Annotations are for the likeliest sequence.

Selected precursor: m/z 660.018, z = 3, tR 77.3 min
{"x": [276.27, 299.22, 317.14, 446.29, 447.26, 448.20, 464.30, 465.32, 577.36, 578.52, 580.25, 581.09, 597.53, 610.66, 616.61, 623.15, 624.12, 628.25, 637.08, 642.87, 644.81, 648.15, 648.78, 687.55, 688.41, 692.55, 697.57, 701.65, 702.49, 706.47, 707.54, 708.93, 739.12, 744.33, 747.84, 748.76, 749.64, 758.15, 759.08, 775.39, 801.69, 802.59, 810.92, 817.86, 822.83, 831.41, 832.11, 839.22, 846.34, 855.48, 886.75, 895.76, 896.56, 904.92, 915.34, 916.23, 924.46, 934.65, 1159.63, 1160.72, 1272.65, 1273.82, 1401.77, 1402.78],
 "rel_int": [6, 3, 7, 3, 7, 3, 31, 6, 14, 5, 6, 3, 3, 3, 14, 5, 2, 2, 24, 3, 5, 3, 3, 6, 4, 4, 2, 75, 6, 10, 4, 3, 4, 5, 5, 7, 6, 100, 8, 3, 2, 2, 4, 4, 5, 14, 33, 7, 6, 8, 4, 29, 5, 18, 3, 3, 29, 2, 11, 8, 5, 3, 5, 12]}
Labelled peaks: [(317.14, "y3"), (464.30, "y4"), (577.36, "y5"), (706.47, "y6"), (934.65, "y8"), (697.57, "y12²⁺"), (747.84, "y13²⁺"), (904.92, "y16²⁺"), (1159.63, "b11"), (580.25, "b11²⁺"), (1272.65, "b12"), (637.08, "b12²⁺"), (1401.77, "b13"), (701.65, "b13²⁺"), (758.15, "b14²⁺"), (831.41, "b15²⁺"), (924.46, "b17²⁺"), (299.22, "y3-H2O"), (446.29, "y4-H2O"), (447.26, "y4-NH3"), (895.76, "b16²⁺ or y16-H2O²⁺"), (448.20, "y4-NH3 iso1"), (465.32, "y4 iso1"), (578.52, "y5 iso1"), (707.54, "y6 iso1"), (1160.72, "b11 iso1"), (1273.82, "b12 iso1")]
Sequence: AVVTLTEDSKDIEIFQGL
Confidence: 99%
Molecular formula: C88H144N20O31
Monoisotopic mass: 1977.0306 Da
Organism: Butyrivibrio fibrisolvens

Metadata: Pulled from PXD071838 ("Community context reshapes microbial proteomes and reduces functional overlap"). Protein cleavage by trypsin. The fragments were produced by CID. Fragment masses are of low resolution, good to about 0.5 m/z.